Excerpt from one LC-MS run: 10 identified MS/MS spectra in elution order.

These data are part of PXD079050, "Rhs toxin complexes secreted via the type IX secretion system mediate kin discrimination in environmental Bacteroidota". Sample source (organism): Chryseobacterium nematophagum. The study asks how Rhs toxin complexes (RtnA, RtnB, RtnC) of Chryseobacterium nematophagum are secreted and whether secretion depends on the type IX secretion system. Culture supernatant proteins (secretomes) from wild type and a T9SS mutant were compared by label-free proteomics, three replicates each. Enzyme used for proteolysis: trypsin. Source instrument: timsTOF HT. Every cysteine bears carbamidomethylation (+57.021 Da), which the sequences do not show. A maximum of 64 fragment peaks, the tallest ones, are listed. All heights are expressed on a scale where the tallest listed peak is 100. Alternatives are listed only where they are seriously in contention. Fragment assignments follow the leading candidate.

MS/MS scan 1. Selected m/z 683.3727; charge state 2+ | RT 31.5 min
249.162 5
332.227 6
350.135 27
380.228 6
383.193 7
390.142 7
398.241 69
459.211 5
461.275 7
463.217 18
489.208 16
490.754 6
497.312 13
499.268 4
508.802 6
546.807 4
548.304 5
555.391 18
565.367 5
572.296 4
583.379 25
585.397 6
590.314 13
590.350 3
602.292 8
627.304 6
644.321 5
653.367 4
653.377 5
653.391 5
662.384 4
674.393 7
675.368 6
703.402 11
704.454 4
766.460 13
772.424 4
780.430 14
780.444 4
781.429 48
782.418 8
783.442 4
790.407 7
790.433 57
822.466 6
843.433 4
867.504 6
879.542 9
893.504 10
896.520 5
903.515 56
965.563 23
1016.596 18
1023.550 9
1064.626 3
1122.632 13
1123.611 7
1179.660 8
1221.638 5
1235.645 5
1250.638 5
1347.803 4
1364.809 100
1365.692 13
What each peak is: 332.227 y3 | 461.275 y4 | 590.314 y5 | 703.402 y6 | 790.433 y7 | 903.515 y8 | 1016.596 y9 | 508.802 y9(2+) | 1179.660 y10 | 350.135 b3 | 463.217 b4 | 572.296 y5-H2O | 772.424 y7-H2O | 459.211 SIEE internal
Top hit: GEYIISIEEKGK [0.99]
Mass error: +8.9 ppm

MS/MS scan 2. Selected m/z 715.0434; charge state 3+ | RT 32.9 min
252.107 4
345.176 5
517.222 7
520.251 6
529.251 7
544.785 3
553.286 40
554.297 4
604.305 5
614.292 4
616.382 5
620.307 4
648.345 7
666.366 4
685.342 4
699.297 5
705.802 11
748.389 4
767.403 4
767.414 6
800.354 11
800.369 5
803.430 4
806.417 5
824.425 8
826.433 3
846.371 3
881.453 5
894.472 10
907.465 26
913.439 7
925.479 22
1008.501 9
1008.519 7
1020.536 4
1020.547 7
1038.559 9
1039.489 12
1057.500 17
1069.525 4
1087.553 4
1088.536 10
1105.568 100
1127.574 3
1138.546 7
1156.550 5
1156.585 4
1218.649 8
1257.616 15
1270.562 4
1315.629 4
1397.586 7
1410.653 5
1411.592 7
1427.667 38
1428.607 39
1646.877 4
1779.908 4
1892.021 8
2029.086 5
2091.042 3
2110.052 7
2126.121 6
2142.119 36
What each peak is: 616.382 y5 | 894.472 y7 | 1008.519 y8 | 1105.568 y9 | 553.286 y9(2+) | 1218.649 y10 | 1892.021 y17 | 2029.086 y18 | 252.107 b2 | 666.366 b6 | 767.403 b7 | 824.425 b8 | 925.479 b9 | 1038.559 b10 | 1087.553 y9-H2O | 1088.536 y9-NH3 | 881.453 y16-NH3(2+) | 648.345 b6-H2O | 806.417 b8-H2O | 907.465 b9-H2O | 1020.547 b10-H2O
Top hit: NHLTSLTGTLPNYDNNKLK [0.98]
Mass error: +0.7 ppm

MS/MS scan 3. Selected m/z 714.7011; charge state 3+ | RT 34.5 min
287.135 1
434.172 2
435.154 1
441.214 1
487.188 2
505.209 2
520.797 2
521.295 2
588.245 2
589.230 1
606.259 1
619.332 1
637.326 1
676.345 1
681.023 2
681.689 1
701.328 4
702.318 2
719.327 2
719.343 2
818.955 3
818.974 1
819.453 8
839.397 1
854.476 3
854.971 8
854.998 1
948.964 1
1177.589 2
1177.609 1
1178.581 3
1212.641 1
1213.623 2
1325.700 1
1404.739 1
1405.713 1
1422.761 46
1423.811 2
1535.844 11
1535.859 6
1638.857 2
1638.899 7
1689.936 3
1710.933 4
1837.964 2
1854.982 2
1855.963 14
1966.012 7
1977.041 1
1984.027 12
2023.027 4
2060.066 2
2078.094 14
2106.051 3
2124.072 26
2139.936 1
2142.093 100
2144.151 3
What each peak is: 521.295 y9(2+) | 1213.623 y11 | 819.453 y15(2+) | 854.971 y16(2+) | 1855.963 y17 | 1984.027 y18 | 681.023 y19(3+) | 287.135 b3 | 434.172 b4 | 505.209 b5 | 606.259 b6 | 719.343 b7 | 948.964 b18(2+) | 1837.964 y17-H2O | 1966.012 y18-H2O | 1977.041 y19-CH4SO | 2023.027 y19-H2O | 441.214 b5-CH4SO | 588.245 b6-H2O | 589.230 b6-NH3 | 701.328 b7-H2O | 702.318 b7-NH3 | 2142.093 p
Top hit: TGQM(ox)ATIPIGDEGRNPIEVK [0.90]
Mass error: +1.3 ppm

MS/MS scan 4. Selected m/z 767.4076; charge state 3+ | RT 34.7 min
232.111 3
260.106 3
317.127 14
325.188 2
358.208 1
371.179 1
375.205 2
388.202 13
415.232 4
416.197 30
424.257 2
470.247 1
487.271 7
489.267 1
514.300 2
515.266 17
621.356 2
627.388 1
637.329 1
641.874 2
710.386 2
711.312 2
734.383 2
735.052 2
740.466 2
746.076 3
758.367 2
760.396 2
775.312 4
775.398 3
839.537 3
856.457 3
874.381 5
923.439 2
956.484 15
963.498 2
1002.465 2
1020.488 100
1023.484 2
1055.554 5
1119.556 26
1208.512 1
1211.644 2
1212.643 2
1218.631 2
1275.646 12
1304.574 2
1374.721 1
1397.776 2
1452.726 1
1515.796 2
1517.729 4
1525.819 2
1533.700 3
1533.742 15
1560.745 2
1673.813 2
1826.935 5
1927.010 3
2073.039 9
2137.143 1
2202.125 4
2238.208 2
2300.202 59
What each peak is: 358.208 y3 | 415.232 y4 | 514.300 y5 | 627.388 y6 | 740.466 y7 | 839.537 y8 | 641.874 y12(2+) | 1397.776 y13 | 1525.819 y14 | 856.457 y15(2+) | 1826.935 y16 | 963.498 y17(2+) | 2073.039 y18 | 734.383 y19(3+) | 375.205 b3 | 388.202 b6(2+) | 1560.745 b13 | 1673.813 b14 | 2137.143 y19-CH4SO | 758.367 b6-NH3 | 746.076 p-CH4SO(3+) | 2300.202 p
Top hit: VKM(ox)VDWQDGEEKVIIVGPNK [0.90]
Mass error: +5.5 ppm

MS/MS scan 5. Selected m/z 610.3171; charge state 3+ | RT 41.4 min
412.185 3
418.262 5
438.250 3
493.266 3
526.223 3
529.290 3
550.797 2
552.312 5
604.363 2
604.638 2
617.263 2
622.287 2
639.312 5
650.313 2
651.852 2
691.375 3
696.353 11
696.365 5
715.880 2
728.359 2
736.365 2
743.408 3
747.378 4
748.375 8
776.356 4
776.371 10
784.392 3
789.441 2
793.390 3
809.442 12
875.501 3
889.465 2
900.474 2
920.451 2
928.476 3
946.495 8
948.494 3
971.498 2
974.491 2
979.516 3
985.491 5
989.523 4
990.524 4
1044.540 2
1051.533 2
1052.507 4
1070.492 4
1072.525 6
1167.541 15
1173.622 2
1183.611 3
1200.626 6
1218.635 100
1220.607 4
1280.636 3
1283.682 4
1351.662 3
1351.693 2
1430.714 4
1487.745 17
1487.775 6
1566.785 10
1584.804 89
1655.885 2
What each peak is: 418.262 y4 | 696.353 y6 | 809.442 y7 | 946.495 y8 | 1173.622 y10 | 1430.714 y12 | 715.880 y12(2+) | 1487.745 y13 | 1584.804 y14 | 928.476 y8-H2O | 1283.682 y11-H2O | 1566.785 y14-H2O | 784.392 y14-NH3(2+) | 604.638 p-NH3(3+) | 526.223 PGEQN internal | 639.312 PGEQNL internal
Top hit: MLPGEQNLHIYDLASK [0.99]
Mass error: +5.8 ppm

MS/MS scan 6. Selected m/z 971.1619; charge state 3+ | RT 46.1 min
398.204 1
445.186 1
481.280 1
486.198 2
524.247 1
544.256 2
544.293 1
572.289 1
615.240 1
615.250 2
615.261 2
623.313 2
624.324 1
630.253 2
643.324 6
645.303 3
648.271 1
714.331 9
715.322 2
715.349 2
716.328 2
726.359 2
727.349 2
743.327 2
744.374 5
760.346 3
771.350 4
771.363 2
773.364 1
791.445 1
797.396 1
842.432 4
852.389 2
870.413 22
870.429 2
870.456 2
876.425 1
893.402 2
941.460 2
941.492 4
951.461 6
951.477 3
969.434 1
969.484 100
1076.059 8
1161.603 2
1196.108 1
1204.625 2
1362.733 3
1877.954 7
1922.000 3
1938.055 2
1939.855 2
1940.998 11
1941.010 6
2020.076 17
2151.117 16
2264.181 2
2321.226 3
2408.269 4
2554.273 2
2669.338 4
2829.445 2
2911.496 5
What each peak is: 1362.733 y12 | 2020.076 y18 | 2151.117 y19 | 1076.059 y19(2+) | 2264.181 y20 | 2321.226 y21 | 2408.269 y22 | 1204.625 y22(2+) | 2669.338 y24 | 648.271 b6 | 1196.108 y22-NH3(2+) | 486.198 b4-H2O | 630.253 b6-H2O | 743.327 b7-H2O
Top hit: EINM(ox)SGIMPGNYIISVETQTQTVNKK [0.90]
Mass error: +5.9 ppm | Protein's organism: Chryseobacterium nematophagum

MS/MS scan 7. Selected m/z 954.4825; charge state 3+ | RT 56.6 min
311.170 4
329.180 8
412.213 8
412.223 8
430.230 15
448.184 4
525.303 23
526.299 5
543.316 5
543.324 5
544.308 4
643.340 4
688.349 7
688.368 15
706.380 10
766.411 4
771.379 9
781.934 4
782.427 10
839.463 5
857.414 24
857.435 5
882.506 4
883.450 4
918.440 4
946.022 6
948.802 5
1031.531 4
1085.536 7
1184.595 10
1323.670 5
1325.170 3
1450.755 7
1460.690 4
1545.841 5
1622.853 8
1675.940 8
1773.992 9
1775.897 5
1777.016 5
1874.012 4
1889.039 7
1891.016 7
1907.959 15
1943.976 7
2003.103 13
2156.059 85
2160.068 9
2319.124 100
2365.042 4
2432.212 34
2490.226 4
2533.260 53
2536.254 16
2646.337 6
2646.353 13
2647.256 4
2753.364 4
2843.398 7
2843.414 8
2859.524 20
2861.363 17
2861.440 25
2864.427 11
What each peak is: 771.379 y7 | 918.440 y8 | 1031.531 y9 | 2156.059 y19 | 2319.124 y20 | 2432.212 y21 | 2533.260 y22 | 2646.337 y23 | 1323.670 y23(2+) | 329.180 b3 | 430.230 b4 | 543.316 b5 | 706.380 b6 | 1943.976 b17 | 311.170 b3-H2O | 412.223 b4-H2O | 525.303 b5-H2O | 688.368 b6-H2O | 948.802 p-NH3(3+) | 2861.440 p
Top hit: NTITIYPNPAQNEFNIIFPTHTMGK [0.90]
Mass error: +1.4 ppm | Protein's organism: Chryseobacterium nematophagum

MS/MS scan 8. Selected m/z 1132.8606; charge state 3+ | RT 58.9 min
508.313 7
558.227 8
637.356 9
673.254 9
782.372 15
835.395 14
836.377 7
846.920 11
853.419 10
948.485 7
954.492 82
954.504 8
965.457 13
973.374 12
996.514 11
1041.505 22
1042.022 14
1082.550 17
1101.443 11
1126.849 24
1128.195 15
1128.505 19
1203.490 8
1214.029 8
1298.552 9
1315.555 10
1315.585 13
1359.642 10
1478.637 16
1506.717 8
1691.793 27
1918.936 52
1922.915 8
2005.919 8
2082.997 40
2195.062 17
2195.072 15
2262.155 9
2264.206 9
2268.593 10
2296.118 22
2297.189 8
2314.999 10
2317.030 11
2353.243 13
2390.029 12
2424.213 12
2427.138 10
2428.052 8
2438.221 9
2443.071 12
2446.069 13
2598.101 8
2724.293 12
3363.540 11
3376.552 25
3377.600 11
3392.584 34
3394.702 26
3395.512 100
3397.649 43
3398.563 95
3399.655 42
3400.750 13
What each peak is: 508.313 y4 | 637.356 y5 | 954.492 y8 | 1082.550 y9 | 1359.642 y11 | 1506.717 y12 | 782.372 y13(2+) | 1691.793 y14 | 1918.936 y17 | 1041.505 y18(2+) | 2195.072 y19 | 2296.118 y20 | 2424.213 y21 | 2724.293 y23 | 558.227 b4 | 673.254 b5 | 973.374 b7 | 1101.443 b8 | 1315.585 b10 | 1478.637 b11 | 2314.999 b19 | 2443.071 b20 | 1298.552 b10-NH3 | 1126.849 p-H2O(3+)
Top hit: ENQWDNWQTLYGGIQGFNYQPGYEYVVK [0.98]
Mass error: +2.2 ppm

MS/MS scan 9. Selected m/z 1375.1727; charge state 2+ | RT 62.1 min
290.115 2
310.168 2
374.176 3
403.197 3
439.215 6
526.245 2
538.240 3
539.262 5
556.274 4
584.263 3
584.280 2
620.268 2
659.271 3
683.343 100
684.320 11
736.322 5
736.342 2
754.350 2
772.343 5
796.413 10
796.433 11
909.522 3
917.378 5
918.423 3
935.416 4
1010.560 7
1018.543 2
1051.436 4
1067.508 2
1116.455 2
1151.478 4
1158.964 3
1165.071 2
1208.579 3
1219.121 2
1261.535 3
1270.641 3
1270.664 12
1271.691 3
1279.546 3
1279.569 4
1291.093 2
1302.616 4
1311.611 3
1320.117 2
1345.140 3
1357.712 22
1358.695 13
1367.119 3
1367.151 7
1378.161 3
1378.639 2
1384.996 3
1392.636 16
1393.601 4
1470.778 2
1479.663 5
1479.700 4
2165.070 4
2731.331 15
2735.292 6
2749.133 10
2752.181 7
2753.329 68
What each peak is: 439.215 y3 | 683.343 y5 | 796.433 y6 | 909.522 y7 | 1010.560 y8 | 1270.664 y10 | 1357.712 y11 | 1470.778 y12 | 1165.071 y19(2+) | 1208.579 y20(2+) | 584.263 b5 | 772.343 b7 | 935.416 b8 | 1151.478 b10 | 1279.546 b11 | 1392.636 b12 | 1479.663 b13 | 403.197 b4-H2O | 754.350 b7-H2O | 1261.535 b11-H2O | 556.274 a5
Top hit: LGYSYTSYDTQISPYTLLPFEYK [0.99]
Mass error: +3.6 ppm

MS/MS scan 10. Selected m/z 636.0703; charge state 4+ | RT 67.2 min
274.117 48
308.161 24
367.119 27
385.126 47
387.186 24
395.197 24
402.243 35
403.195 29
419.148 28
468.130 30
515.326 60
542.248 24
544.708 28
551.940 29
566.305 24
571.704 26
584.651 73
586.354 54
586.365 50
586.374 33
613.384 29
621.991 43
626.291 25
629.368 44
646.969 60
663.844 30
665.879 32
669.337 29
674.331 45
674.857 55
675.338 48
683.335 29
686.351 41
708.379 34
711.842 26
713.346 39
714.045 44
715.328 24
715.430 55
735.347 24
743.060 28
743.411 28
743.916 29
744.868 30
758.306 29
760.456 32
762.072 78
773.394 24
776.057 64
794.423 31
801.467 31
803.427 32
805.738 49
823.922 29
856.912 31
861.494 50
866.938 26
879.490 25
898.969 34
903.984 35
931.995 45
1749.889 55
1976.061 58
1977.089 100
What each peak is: 402.243 y3 | 515.326 y4 | 586.365 y5 | 861.494 y7 | 674.857 y11(2+) | 1749.889 y14 | 931.995 y15(2+) | 1976.061 y16 | 866.938 y14-NH3(2+)
Top hit: EEGSYLLYTHEKTEFQALLNR [0.90]
Mass error: -1.0 ppm | Protein's organism: Chryseobacterium nematophagum